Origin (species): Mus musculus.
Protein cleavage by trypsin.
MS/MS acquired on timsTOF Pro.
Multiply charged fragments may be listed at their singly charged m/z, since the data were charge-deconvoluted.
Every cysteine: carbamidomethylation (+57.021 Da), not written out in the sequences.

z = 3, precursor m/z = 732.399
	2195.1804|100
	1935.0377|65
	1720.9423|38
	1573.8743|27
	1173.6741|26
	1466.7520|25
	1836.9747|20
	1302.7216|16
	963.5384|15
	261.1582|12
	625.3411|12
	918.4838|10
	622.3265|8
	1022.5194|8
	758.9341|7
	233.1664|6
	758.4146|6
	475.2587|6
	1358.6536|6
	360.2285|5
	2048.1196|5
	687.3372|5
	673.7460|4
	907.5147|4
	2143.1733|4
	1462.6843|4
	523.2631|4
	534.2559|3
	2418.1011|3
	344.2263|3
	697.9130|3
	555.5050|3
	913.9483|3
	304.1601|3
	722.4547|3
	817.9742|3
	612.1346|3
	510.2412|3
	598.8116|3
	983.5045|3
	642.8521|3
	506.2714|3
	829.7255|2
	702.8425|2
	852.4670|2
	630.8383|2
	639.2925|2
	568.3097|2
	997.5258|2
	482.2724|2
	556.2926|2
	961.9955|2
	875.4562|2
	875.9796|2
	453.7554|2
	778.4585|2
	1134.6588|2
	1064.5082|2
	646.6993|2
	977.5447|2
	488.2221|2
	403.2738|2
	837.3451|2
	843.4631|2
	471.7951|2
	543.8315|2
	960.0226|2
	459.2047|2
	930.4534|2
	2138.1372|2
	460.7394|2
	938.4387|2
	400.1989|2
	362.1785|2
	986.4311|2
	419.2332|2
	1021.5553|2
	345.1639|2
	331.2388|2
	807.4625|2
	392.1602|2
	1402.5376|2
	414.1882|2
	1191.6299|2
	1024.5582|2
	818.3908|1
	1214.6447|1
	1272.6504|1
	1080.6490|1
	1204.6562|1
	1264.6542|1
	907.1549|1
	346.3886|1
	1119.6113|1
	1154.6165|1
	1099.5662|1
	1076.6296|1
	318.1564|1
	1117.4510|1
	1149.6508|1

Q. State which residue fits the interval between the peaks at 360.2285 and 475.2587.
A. The interval measures 115.0302 and matches aspartate (D), residue mass 115.0269.

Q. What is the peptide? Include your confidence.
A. FLVDFGK[+86.0368]EPLGPALAHELR (prob. 90%)

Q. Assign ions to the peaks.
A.
m/z 233.1664: a2+
m/z 261.1582: b2+
m/z 360.2285: b3+
m/z 453.7554: y8++
m/z 475.2587: b4+
m/z 482.2724: y9++
m/z 534.2559: internal DFGK[+86.0368]
m/z 622.3265: b5+
m/z 625.3411: y5+
m/z 642.8521: y12-H2O++
m/z 758.9341: y13++
m/z 852.4670: y15-NH3++
m/z 875.4562: b7-H2O+
m/z 918.4838: y16++
m/z 963.5384: y9+
m/z 1022.5194: b8+
m/z 1024.5582: y18++
m/z 1076.6296: y10+
m/z 1173.6741: y11+
m/z 1214.6447: b10-H2O+
m/z 1272.6504: b11-NH3+
m/z 1302.7216: y12+
m/z 1573.8743: y14+
m/z 1720.9423: y15+
m/z 1935.0377: y17+
m/z 2048.1196: y18+
m/z 2195.1804: precursor+

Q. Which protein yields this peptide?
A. Selenium-binding protein 2 (Selenbp2, Q63836), residues 442 to 460; it is shared, with other genes numbering 1.